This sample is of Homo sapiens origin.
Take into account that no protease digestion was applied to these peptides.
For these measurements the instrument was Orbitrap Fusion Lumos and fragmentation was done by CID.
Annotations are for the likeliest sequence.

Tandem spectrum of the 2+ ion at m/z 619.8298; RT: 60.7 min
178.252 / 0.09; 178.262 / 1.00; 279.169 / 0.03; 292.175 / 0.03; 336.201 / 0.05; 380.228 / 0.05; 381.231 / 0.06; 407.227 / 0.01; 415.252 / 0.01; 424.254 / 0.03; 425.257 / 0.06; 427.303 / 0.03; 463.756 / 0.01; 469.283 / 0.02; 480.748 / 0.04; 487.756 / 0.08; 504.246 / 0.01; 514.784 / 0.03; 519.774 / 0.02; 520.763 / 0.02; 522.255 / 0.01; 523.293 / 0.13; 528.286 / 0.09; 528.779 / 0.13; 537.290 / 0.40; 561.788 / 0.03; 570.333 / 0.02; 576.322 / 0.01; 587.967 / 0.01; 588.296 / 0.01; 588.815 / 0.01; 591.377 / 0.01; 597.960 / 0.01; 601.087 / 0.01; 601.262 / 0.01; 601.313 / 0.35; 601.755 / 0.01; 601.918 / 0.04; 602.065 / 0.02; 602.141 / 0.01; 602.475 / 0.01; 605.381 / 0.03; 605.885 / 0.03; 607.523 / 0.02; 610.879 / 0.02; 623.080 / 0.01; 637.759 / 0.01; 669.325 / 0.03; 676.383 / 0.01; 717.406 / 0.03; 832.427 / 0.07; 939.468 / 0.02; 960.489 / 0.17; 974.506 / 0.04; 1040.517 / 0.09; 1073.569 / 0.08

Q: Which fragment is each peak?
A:
m/z 279.169: y2
m/z 407.227: y3
m/z 480.748: b8^2
m/z 504.246: y4-H2O
m/z 520.763: y8^2
m/z 522.255: y4
m/z 528.286: b9-H2O^2
m/z 528.779: b9-NH3^2
m/z 537.290: b9^2
m/z 561.788: y9-NH3^2
m/z 570.333: b5
m/z 669.325: y5
m/z 717.406: b6
m/z 832.427: b7
m/z 939.468: y7
m/z 960.489: b8
m/z 1040.517: y8
m/z 1073.569: b9

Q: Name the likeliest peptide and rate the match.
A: VVTNRFDQLF
Match confidence: 99%
Close rivals: none close

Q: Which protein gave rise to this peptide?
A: SERPINE1 mRNA-binding protein 1 (SERBP1, Q8NC51), residues 12 to 21.

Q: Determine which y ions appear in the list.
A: y2, y3, y4, y5, y7 and y8.

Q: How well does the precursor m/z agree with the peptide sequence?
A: Referenced to the computed m/z of 619.8300, the error is -0.4 ppm.

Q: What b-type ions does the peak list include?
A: b5, b6, b7, b8 and b9.